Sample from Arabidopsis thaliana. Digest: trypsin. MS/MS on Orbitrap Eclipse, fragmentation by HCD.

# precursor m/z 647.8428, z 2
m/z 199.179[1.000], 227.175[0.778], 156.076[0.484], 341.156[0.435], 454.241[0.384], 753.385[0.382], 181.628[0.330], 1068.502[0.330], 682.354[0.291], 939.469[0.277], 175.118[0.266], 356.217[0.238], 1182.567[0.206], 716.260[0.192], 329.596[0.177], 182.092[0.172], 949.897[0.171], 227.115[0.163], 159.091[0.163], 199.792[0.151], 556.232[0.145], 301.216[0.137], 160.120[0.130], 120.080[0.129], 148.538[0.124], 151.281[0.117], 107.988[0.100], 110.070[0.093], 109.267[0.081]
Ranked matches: {"ILEWADIINAH": "99%"}
Elemental formula: C60H91N15O17
Calculated monoisotopic mass: 1293.6717 Da
Mass error: -0.5 ppm
Share of listed intensity explained: 66%
Bond coverage: 8 of 10
Neutral mass: 1293.671 Da
Residues whose order the peaks leave open: D6-I7
Fragment annotation:
a_2: 199.18
b_2: 227.18
y_1: 156.08
y_3: 341.16
y_4: 454.24
y_7: 753.39
y_9: 1068.50
y_6: 682.35
y_8: 939.47
b_3: 356.22
y_2: 227.12
W immonium: 159.09
H immonium: 110.07